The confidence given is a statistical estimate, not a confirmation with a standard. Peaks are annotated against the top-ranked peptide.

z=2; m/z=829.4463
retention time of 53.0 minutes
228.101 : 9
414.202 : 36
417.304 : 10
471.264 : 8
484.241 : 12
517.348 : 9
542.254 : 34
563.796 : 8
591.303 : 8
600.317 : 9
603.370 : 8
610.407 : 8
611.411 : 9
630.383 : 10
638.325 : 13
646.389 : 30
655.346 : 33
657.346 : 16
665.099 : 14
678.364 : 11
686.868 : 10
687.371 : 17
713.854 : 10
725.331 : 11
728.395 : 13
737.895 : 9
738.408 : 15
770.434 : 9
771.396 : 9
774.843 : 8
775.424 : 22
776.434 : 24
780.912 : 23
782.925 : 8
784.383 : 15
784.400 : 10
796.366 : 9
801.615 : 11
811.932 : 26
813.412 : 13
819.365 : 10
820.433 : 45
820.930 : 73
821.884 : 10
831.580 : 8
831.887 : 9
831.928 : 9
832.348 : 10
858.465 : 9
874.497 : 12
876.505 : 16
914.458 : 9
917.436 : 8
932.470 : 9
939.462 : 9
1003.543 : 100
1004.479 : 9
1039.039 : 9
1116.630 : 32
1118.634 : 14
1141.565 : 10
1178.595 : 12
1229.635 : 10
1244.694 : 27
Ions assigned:
* 517.348 = y4
* 646.389 = y5
* 775.424 = y6
* 874.497 = y7
* 1003.543 = y8
* 1116.630 = y9
* 1244.694 = y10
* 686.868 = y11²⁺
* 780.912 = y13²⁺
* 414.202 = b4
* 542.254 = b5
* 655.346 = b6
* 784.383 = b7
* 678.364 = y11-NH3²⁺
* 728.395 = y12-H2O²⁺
* 638.325 = b6-NH3
* 820.433 = precursor-H2O²⁺
* 820.930 = precursor-NH3²⁺
Candidates: {"PSTQQIEVEETIKR": "secure, 99%"}
PTMs: none; Cleavages seen: 9 of 13; Observed mass: 1656.878 Da

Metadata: Sample: Adineta vaga. Experimental condition: material: whole animal soluble protein extract. The proteins were cleaved with trypsin. Instrument: timsTOF Pro.